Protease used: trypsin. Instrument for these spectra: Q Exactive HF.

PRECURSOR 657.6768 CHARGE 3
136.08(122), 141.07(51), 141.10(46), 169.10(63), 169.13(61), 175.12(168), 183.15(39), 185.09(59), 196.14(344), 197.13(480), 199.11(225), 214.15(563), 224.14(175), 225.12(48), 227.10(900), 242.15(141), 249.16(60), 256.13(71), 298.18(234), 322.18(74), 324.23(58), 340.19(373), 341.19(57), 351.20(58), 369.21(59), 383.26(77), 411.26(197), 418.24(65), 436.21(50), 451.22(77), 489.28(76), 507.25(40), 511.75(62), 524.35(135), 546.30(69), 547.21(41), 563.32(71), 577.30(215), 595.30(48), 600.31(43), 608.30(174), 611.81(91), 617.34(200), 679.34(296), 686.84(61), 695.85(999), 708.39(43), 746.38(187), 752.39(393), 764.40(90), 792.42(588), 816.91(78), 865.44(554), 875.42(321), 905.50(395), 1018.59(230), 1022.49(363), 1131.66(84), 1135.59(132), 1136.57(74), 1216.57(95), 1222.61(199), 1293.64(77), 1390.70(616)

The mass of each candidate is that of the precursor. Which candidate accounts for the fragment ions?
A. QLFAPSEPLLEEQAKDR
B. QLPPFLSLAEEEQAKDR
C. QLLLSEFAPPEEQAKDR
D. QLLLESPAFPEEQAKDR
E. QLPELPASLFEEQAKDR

E = QLPELPASLFEEQAKDR.

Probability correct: 0.99
Identified fragments:
141.10,int(PA-CO)
169.10,int(PA)
175.12,y1+
199.11,int(PE-CO)
214.15,a2+
224.14,b2-H2O+
225.12,b2-NH3+
227.10,int(PE)
242.15,b2+
256.13,int(PAS)
322.18,b3-NH3+
340.19,int(LPE)
369.21,int(LPAS)
418.24,y3+
451.22,b4-NH3+
489.28,y4+
511.75,y8++
563.32,b5-H2O+
577.30,y15+++
595.30,int(PELPAS)
600.31,y5-NH3+
611.81,y10++
617.34,y5+
686.84,y12-H2O++
695.85,y12++
746.38,y6+
752.39,y13++
816.91,y14++
865.44,y15++
875.42,y7+
1022.49,y8+
1135.59,y9+
1222.61,y10+
1293.64,y11+
1390.70,y12+